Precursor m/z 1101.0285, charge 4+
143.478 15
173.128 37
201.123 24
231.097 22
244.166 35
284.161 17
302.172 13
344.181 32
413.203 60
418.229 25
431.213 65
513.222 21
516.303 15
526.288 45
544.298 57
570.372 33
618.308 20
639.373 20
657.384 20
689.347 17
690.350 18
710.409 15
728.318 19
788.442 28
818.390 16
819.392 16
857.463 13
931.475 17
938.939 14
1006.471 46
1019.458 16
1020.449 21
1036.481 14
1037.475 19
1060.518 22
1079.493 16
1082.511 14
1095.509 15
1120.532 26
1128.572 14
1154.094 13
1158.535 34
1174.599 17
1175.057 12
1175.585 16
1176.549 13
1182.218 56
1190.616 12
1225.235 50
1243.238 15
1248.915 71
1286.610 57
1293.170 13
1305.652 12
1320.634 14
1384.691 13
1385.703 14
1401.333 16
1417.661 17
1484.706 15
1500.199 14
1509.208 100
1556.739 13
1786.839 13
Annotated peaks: {"244.166": "y2 +PK", "570.372": "y5 +RGI", "788.442": "y6 +W(+31.99)", "1305.652": "y11", "938.939": "y16^2", "1509.208": "y26^2", "1006.471": "y26^3", "1158.535": "y30^3", "1182.218": "y31^3 +A", "1225.235": "y32^3 +E", "1248.915": "y33^3 +A", "1286.610": "y34^3 +I", "201.123": "b2 +SI", "302.172": "b3 +T", "431.213": "b4 +E", "544.298": "b5 +I", "657.384": "b6 +I", "857.463": "b8 +AE", "1384.691": "b13", "1500.199": "y26-18^2", "1556.739": "y27-18^2", "284.161": "b3-18", "413.203": "b4-18", "526.288": "b5-18", "639.373": "b6-18", "710.409": "b7-18", "173.128": "a2", "516.303": "a5", "231.097": "TE internal", "344.181": "ITE internal", "1385.703": "b13+i"}
Best match: SITEIIAEADNNIPSEQIDKDIDSFSSYSDISDW(+31.99)RGIPK
Confidence: 0.40
Neutral mass: 4400.085 Da

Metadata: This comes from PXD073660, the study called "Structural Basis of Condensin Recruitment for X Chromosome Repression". Sample origin: Caenorhabditis elegans. Proteolysis was carried out with trypsin. What were the spectra measured on? Orbitrap Ascend.